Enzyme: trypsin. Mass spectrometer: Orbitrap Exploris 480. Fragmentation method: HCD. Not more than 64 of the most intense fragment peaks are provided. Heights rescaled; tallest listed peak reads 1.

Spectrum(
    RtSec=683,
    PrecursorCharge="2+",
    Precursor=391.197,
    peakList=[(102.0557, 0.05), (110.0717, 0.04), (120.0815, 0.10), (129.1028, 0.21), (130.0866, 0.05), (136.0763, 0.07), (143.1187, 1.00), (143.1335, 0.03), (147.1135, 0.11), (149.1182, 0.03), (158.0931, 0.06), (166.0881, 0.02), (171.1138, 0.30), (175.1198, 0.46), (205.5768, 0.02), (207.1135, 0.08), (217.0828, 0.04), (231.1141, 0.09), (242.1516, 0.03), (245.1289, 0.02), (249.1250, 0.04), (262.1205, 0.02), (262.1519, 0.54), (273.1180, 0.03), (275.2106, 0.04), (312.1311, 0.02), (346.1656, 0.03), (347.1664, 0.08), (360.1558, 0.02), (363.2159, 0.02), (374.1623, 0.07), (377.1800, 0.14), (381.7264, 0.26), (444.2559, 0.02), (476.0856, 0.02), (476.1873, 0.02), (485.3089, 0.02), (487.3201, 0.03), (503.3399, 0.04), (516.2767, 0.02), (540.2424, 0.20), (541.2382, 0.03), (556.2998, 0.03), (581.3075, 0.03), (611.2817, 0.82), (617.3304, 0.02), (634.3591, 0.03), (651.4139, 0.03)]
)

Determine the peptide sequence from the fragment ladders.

With a charge of 2+, the precursor at m/z 391.197 amounts to 780.379 Da as a neutral molecule.

y ladder (C-terminus first), start = water + proton (19.018):
y1 175.1198: +156.1020 = R
y2 262.1519: +87.0321 = S
y3 377.1800: +115.0281 = D
y4 540.2424: +163.0624 = Y
y5 611.2817: +71.0393 = A
Gap between the last y ion and the whole peptide (MH+): 170.11 = a gap (could be A + V, or G + L/I, in either order)

b ions read from the N-terminal end; the starting point is a proton (1.007):
b2 171.1138: +170.1065 = a gap (could be A + V, or G + L/I, in either order)
b3 242.1516: +71.0378 = A

Combined: [gap 170.1065]AYDSR. These steps give only the mass of each gap.

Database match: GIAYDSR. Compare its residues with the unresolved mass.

170.1065 Da is GI, whose residues add up to 170.106.
Calculated mass 780.377 Da; observed 780.379 Da.

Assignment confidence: 98%
Assignments:
mz,ion
143.1187,a2
611.2817,y5
262.1519,y2
175.1198,y1
171.1138,b2
540.2424,y4
377.1800,y3
136.0763,Y immonium
158.0931,y1-NH3
242.1516,b3
360.1558,y3-NH3
245.1289,y2-NH3